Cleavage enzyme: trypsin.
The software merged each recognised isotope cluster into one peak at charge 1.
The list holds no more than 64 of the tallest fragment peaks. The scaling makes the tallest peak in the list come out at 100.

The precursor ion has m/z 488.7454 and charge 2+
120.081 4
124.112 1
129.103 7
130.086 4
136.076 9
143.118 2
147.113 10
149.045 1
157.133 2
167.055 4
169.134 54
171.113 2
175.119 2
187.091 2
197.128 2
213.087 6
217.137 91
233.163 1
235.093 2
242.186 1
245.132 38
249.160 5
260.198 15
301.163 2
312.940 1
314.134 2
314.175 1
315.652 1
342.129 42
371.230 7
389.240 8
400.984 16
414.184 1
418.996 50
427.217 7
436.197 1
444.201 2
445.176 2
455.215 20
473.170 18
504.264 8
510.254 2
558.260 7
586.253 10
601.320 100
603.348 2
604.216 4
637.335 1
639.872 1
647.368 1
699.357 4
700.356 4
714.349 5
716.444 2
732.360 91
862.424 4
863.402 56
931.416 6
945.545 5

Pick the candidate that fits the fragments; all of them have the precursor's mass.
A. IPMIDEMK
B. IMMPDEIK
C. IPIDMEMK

B
Count of matched b and y ions: 2 for A, 9 for B and 2 for C.

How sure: secure
Fragment ions: y1 at 147.113, y2 at 260.198, y3 at 389.240, y4 at 504.264, y5 at 601.320, y5++ at 301.163, y6 at 732.360, y7 at 863.402, b2 at 245.132, y1-H2O at 129.103, y1-NH3 at 130.086, y2-H2O at 242.186, y3-H2O at 371.230, y6-H2O at 714.349, b4-H2O at 455.215, a2 at 217.137, internal PD at 213.087, internal PDE at 342.129, internal MPDE at 473.170